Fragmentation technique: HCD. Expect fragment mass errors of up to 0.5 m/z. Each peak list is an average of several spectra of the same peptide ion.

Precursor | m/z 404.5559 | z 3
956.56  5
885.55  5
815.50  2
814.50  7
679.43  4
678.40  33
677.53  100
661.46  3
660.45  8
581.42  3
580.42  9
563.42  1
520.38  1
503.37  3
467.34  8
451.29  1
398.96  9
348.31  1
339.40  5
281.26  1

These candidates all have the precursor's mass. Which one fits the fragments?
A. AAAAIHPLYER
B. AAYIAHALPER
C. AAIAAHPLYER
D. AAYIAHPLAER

C, namely AAIAAHPLYER. Matched fragment ions of the b and y series: 5 for A, 0 for B, 7 for C and 0 for D.

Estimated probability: 99%
Annotation:
339.40 → y5^2
467.34 → y3
580.42 → y4
581.42 → y4 13C
660.45 → y5-NH3
661.46 → y5-NH3 13C
677.53 → y5
678.40 → y5 13C
814.50 → y6
815.50 → y6 13C
885.55 → y7
956.56 → y8